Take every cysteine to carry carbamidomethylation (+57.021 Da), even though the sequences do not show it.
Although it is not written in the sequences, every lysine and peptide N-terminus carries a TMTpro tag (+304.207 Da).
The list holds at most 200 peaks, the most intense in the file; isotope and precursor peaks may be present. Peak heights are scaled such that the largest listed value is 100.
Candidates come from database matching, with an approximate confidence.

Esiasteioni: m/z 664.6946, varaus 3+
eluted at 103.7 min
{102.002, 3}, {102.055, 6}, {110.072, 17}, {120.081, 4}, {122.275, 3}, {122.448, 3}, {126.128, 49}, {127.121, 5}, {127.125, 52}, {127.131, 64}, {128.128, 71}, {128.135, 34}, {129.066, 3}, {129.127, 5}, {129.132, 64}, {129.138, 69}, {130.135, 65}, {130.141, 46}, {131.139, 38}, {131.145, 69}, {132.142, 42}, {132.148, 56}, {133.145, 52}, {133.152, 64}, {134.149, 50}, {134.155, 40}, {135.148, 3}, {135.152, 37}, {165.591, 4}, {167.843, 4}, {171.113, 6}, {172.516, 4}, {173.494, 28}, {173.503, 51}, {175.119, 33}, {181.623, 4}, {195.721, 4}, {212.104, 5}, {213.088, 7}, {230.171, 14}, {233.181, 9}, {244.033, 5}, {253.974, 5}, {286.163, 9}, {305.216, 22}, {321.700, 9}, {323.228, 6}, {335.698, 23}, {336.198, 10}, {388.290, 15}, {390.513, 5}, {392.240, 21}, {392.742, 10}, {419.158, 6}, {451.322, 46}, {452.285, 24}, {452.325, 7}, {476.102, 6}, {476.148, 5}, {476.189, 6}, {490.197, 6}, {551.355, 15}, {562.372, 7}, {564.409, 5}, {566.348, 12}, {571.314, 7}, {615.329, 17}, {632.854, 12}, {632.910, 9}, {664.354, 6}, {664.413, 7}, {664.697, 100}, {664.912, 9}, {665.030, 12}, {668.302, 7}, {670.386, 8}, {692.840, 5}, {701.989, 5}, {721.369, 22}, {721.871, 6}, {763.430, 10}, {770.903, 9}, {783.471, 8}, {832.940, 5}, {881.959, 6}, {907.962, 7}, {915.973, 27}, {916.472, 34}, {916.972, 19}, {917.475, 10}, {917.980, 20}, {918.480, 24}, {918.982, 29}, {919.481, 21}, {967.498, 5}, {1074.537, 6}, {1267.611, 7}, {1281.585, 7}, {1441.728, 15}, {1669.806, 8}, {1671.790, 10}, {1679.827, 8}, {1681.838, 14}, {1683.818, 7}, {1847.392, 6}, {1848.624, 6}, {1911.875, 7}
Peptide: FVPDKEFSGSDR
P(correct): 0.90
Other contenders: none
Monoisotopic mass: 1991.0609 Da; Error: +0.5 ppm; Bonds covered: 5 of 11; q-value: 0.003; Precursor neutral mass: 1991.062 Da
Matched peaks: 175.119 = y1 +R; 668.302 = y6; 615.329 = y8(2+) +KE; 1441.728 = y10 +PD; 721.369 = y10(2+); 770.903 = y11(2+) +V; 452.285 = b1 +F; 551.355 = b2 +V; 763.430 = b4 +PD; 664.697 = precursor(3+); 102.055 = immonium E; 120.081 = immonium F; 305.216 = intact tag; 126.128 = reporter; 127.121 = reporter; 127.125 = reporter; 127.131 = reporter; 128.128 = reporter; 128.135 = reporter; 129.127 = reporter; 129.132 = reporter; 129.138 = reporter; 130.135 = reporter; 130.141 = reporter; 131.139 = reporter; 131.145 = reporter; 132.142 = reporter; 132.148 = reporter; 133.145 = reporter; 133.152 = reporter; 134.149 = reporter; 134.155 = reporter; 135.148 = reporter; 135.152 = reporter; 665.030 = precursor(3+) M+1; 721.871 = y10(2+) M+1

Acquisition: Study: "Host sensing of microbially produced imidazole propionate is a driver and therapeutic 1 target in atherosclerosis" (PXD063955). The sample is from Mus musculus. The protease used was trypsin. The instrument was Orbitrap Fusion, and the fragmentation method was HCD.